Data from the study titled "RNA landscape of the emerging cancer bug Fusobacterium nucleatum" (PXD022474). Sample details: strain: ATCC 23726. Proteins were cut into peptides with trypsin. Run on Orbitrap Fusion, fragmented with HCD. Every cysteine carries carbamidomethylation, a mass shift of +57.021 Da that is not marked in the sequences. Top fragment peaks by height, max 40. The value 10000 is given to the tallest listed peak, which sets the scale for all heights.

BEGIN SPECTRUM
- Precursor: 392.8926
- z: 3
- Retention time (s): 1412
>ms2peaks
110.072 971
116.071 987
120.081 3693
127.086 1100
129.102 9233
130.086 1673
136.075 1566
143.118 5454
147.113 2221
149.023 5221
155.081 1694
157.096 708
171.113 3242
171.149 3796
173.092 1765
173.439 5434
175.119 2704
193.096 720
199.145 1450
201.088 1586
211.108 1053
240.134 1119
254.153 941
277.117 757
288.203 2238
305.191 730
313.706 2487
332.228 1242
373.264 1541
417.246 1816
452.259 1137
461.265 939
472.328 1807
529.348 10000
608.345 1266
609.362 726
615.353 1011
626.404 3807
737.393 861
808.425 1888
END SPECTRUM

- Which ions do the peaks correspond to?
  147.113 y(1) +K; 332.228 y(3) +KG; 461.265 y(4) +E; 608.345 y(5) +F; 737.393 y(6) +E; 808.425 y(7) +A; 199.145 b(2) +VV; 129.102 y(1)-H2O; 130.086 y(1)-NH3; 171.149 a(2); 120.081 immonium F

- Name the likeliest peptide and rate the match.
  VVAVAEFEKGK
Probability: 99%
Apparently also in the isolation window: GVPGVVVR/2 at m/z 391.75, with 157.096 b(2); 175.119 y(1); 254.153 b(3); 472.328 y(4); 529.348 y(5); 626.404 y(6)